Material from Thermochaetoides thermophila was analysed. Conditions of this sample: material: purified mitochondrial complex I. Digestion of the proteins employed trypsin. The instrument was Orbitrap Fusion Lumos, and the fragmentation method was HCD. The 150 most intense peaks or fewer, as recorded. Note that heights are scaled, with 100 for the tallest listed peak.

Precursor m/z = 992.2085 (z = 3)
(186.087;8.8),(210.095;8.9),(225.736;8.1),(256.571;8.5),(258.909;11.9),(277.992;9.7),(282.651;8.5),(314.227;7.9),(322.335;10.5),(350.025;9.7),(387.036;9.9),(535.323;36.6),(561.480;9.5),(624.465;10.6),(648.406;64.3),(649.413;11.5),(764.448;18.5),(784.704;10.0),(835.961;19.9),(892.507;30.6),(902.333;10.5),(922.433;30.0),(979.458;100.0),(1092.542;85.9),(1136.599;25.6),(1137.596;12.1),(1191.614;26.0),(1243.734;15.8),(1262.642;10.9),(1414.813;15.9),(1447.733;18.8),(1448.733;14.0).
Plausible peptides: {"LPPNLLPLQSGIGNIANAVIGGLDNSNFR": 0.90}
Precursor error: +0.0 ppm
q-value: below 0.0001
From protein: Acetyl-CoA hydrolase (CTHT_0015140, G0S1X1)
Position in protein: 269-297
Observed mass: 2973.604 Da
Ions assigned: 979.458 (y(9)), 1092.542 (y(10)), 648.406 (b(6)), 535.323 (b(5)), 922.433 (y(8)), 1191.614 (y(11)), 1447.733 (y(14)), 1414.813 (b(14)), 1243.734 (b(12)), 1448.733 (y(14) isotope), 649.413 (b(6) isotope), 1262.642 (y(12)), 186.087 (internal AN)